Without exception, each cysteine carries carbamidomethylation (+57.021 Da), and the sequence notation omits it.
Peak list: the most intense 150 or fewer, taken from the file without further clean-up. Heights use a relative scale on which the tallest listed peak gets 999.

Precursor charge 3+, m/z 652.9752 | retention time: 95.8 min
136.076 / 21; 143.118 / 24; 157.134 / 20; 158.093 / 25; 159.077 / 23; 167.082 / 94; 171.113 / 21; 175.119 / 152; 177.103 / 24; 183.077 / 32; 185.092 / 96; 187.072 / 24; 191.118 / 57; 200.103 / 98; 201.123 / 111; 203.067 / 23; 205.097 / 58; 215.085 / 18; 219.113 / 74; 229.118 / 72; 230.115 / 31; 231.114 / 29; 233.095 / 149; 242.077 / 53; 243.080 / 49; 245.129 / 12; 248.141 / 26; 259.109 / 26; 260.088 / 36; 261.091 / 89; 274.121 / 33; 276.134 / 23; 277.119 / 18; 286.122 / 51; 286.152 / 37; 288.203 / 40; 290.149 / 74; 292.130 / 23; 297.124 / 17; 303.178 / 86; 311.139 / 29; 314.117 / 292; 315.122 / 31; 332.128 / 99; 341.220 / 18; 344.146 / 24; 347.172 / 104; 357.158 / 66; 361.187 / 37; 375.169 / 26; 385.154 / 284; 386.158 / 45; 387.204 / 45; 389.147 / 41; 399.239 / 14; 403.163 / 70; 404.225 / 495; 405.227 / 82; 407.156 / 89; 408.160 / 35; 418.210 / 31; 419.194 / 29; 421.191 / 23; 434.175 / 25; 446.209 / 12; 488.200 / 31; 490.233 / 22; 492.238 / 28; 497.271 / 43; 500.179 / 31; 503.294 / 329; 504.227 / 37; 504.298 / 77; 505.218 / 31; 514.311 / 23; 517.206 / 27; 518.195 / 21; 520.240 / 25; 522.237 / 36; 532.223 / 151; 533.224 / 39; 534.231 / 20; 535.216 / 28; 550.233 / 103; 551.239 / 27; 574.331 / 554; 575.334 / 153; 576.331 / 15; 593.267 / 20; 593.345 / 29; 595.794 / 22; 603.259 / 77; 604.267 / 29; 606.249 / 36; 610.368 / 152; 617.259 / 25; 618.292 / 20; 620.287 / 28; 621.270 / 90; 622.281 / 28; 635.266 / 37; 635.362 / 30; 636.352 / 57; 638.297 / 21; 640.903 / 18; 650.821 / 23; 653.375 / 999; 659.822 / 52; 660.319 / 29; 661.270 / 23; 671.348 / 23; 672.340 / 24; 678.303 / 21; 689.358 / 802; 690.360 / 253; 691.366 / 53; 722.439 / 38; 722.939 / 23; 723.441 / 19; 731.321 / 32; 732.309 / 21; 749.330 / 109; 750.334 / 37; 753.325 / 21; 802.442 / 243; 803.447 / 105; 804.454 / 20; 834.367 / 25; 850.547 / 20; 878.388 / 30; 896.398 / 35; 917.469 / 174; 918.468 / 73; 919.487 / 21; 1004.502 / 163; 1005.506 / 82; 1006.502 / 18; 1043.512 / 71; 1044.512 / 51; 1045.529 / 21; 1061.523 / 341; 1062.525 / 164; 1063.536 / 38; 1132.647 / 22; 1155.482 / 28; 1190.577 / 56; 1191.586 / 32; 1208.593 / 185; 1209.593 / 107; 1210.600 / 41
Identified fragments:
* 143.118 = int. AV-CO
* 158.093 = y1-NH3
* 159.077 = int. DA-CO
* 171.113 = int. AV
* 175.119 = y1
* 177.103 = int. FG-CO
* 187.072 = int. DA
* 191.118 = int. AF-CO
* 200.103 = int. AQ
* 201.123 = int. VT
* 203.067 = int. SD
* 205.097 = int. FG
* 219.113 = int. AF
* 229.118 = int. DL
* 230.115 = int. TQ
* 233.095 = a2
* 242.077 = int. GSD-H2O
* 248.141 = int. QF-CO
* 260.088 = int. GSD
* 261.091 = b2
* 274.121 = int. MAA
* 276.134 = int. QF
* 286.152 = y2-NH3
* 290.149 = int. AAF
* 292.130 = int. FGS
* 303.178 = y2
* 314.117 = b3-H2O
* 315.122 = b3-H2O iso1
* 332.128 = b3
* 344.146 = int. DLD
* 347.172 = int. FAQ
* 361.187 = int. AAFA
* 375.169 = a4
* 385.154 = b4-H2O
* 386.158 = b4-H2O iso1
* 403.163 = b4
* 404.225 = y3
* 405.227 = y3 iso1
* 407.156 = int. FGSD
* 408.160 = int. FGSD iso1
* 418.210 = int. AFAQ
* 421.191 = int. MAAF
* 503.294 = y4
* 504.298 = y4 iso1
* 522.237 = a5
* 532.223 = b5-H2O
* 533.224 = b5-H2O iso1
* 534.231 = b5-H2O iso2
* 550.233 = b5
* 551.239 = b5 iso1
* 574.331 = y5
* 575.334 = y5 iso1
* 595.794 = y11-H2O++
* 603.259 = b6-H2O
* 604.267 = b6-H2O iso1
* 621.270 = b6
* 659.822 = y12-H2O++
* 660.319 = y12-H2O++ iso1
* 671.348 = y6-H2O
* 689.358 = y6
* 690.360 = y6 iso1
* 691.366 = y6 iso2
* 731.321 = b7-H2O
* 732.309 = b7-NH3
* 749.330 = b7
* 750.334 = b7 iso1
* 802.442 = y7
* 803.447 = y7 iso1
* 804.454 = y7 iso2
* 878.388 = b8-H2O
* 896.398 = b8
* 917.469 = y8
* 918.468 = y8 iso1
* 1004.502 = y9
* 1005.506 = y9 iso1
* 1006.502 = y9 iso2
* 1043.512 = y10-H2O
* 1044.512 = y10-H2O iso1
* 1061.523 = y10
* 1062.525 = y10 iso1
* 1063.536 = y10 iso2
* 1155.482 = b11
* 1190.577 = y11-H2O
* 1191.586 = y11-H2O iso1
* 1208.593 = y11
* 1209.593 = y11 iso1
* 1210.600 = y11 iso2
Top candidate: EMAAFAQFGSDLDAVTQR [0.99]
Modified residues: none | Explained intensity: 74% | Measured neutral mass: 1955.904 Da | Stretches of unproven order: E1-M2

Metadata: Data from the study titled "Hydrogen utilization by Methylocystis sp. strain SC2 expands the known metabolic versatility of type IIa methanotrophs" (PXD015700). The sample originates from Methylocystis hydrogenophila. Experimental condition: strain: SC2; material: cells. The digestion used trypsin. Instrument of acquisition: Q Exactive.